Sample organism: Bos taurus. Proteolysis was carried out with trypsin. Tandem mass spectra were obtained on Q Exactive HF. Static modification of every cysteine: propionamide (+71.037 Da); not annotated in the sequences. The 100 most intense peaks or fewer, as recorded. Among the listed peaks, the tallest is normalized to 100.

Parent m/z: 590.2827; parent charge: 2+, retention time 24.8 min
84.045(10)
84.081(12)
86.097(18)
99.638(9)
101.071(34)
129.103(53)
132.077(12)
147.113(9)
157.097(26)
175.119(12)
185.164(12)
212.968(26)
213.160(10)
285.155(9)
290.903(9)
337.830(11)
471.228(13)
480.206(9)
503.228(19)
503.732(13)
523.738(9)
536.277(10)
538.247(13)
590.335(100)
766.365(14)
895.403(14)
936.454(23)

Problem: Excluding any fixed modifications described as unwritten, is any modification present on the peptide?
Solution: Yes, it bears oxidation on M8.

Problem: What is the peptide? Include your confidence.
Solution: GVQETEEM(ox)LK
Probability: 0.99

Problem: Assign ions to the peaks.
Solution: 147.113 = y1; 536.277 = y4; 766.365 = y6; 895.403 = y7; 157.097 = b2; 285.155 = b3; 503.228 = y8-H2O++; 129.103 = a2; 84.045 = Imm-E-H2O; 84.081 = Imm-K-NH3; 86.097 = Imm-L/I; 101.071 = Imm-Q; 503.732 = y8-H2O++ isotope

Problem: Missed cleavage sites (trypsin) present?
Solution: The peptide contains none.

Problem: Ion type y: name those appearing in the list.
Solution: y1, y4, y6 and y7.

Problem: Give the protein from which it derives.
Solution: Mitochondrial ubiquitin ligase activator of NFKB 1 (MUL1, E1BGD5), residues 181 to 190.